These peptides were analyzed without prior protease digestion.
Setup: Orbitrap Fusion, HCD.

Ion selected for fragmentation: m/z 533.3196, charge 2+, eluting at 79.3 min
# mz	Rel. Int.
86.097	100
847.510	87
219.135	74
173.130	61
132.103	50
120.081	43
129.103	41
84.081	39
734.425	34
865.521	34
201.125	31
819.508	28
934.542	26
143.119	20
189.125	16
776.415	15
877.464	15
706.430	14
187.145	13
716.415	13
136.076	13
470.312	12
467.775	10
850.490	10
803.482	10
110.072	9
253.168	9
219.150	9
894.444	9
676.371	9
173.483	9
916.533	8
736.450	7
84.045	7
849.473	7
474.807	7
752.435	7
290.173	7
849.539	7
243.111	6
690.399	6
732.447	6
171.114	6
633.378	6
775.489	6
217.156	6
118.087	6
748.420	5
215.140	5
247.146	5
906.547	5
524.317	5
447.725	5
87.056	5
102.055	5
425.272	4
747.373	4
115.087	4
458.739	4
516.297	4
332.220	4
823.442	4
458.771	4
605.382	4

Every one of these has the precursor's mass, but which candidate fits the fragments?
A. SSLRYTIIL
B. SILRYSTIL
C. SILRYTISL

Candidate C: SILRYTISL. A count of matched b and y ions gives 3 for A, 8 for B and 12 for C.

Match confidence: 0.99
Peaks accounted for: y1+ = 132.103 | y2+ = 219.135 | y3+ = 332.220 | y6+ = 752.435 | y7+ = 865.521 | b2+ = 201.125 | b4+ = 470.312 | b5+ = 633.378 | b6+ = 734.425 | b7+ = 847.510 | b8+ = 934.542 | b8++ = 467.775 | b6-H2O+ = 716.415 | b8-H2O+ = 916.533 | b8-H2O++ = 458.771 | a2+ = 173.130 | a5+ = 605.382 | a6+ = 706.430 | a8+ = 906.547 | p-H2O++ = 524.317 | int TI-CO = 187.145 | int TI = 215.140 | imm. L/I = 86.097 | imm. Y = 136.076